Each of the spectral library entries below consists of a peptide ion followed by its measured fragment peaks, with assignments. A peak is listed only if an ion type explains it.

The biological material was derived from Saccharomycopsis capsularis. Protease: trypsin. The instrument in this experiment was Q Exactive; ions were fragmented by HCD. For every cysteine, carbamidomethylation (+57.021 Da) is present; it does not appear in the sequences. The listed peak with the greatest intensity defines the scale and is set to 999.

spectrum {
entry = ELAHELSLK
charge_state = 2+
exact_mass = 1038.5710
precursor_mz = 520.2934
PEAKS
(102.06, 140) "a1"
(110.07, 800) "Imm-H"
(129.10, 999) "y1-H2O"
(130.09, 656) "y1-NH3"
(147.11, 887) "y1"
(173.13, 160) "int. LS-CO"
(181.11, 89) "int. AH-CO"
(183.11, 73) "int. LS-H2O"
(201.12, 141) "int. LS"
(209.10, 182) "int. AH"
(215.14, 852) "a2"
(225.12, 143) "b2-H2O"
(242.19, 114) "y2-H2O"
(243.13, 230) "b2"
(260.20, 465) "y2"
(267.11, 146) "int. HE"
(338.14, 139) "int. AHE"
(347.23, 153) "y3"
(362.18, 69) "int. HEL-H2O"
(363.71, 450) "y6^2"
(380.19, 71) "int. HEL"
(399.23, 277) "y7^2"
(433.22, 214) "b4-H2O"
(451.23, 136) "b4"
(455.77, 67) "y8^2"
(460.31, 149) "y4"
(511.29, 448) "prec-H2O^2"
(562.26, 256) "b5-H2O"
(580.27, 93) "b5"
(589.35, 293) "y5"
(675.34, 130) "b6-H2O"
(726.41, 191) "y6"
(762.38, 179) "b7-H2O"
(797.45, 304) "y7"
}
Confidence: high

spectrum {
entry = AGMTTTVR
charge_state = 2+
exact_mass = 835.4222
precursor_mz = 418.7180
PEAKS
(101.07, 88) "a2"
(104.05, 999) "Imm-M"
(112.09, 47) "Imm-R-NH3"
(129.07, 164) "b2"
(158.09, 71) "y1-NH3"
(161.07, 75) "int. GM-CO"
(173.13, 131) "int. TV-CO"
(175.10, 44) "int. TT-CO"
(175.12, 386) "y1"
(185.09, 90) "int. TT-H2O"
(189.07, 52) "int. GM"
(201.12, 58) "int. TV"
(203.10, 42) "int. TT"
(205.10, 87) "int. MT-CO"
(215.08, 54) "int. MT-H2O"
(233.09, 62) "int. MT"
(257.16, 57) "y2-NH3"
(260.10, 45) "b3"
(274.19, 60) "y2"
(280.16, 43) "y5-H2O^2"
(374.19, 77) "y7-H2O^2"
(375.23, 111) "y3"
(476.28, 374) "y4"
(559.32, 39) "y5-H2O"
(577.33, 653) "y5"
(708.36, 128) "y6"
(765.39, 108) "y7"
}
Confidence: high